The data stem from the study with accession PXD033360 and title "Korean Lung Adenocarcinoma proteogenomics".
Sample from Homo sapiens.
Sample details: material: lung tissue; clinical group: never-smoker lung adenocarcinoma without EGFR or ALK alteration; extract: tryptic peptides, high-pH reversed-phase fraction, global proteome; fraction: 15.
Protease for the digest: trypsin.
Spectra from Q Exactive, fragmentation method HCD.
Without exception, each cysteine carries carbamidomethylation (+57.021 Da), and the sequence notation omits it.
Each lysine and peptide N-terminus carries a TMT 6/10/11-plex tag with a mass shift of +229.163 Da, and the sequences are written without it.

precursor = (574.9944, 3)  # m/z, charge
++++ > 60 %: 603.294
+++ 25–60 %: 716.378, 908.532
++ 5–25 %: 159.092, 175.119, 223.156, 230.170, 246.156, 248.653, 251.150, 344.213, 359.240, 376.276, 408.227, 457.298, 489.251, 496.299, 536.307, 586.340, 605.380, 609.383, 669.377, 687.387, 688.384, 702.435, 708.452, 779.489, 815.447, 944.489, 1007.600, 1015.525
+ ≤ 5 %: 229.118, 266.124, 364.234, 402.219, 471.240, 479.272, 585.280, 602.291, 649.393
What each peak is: {"175.119": "y1", "223.156": "internal LH-CO", "229.118": "internal VE", "230.170": "whole tag", "246.156": "y2", "248.653": "y4^2", "251.150": "internal LH", "359.240": "y3", "364.234": "internal LHL", "402.219": "b2", "471.240": "b3-H2O", "479.272": "y4-NH3", "489.251": "b3", "496.299": "y4", "585.280": "b4-H2O", "603.294": "b4", "609.383": "y5", "688.384": "a5", "708.452": "y6", "716.378": "b5", "779.489": "y7", "815.447": "b6", "908.532": "y8", "944.489": "b7", "1007.600": "y9", "1015.525": "b8"}
Peptide: DGSNIVEAVLHLAR
Assignment confidence: confident
Could also be: n/a
Formula: C72[13C]4H128N21[15N]O23
Precursor error: -0.8 ppm
Measured neutral mass: 1721.961 Da
Order not fixed by the main ion series: D1-G2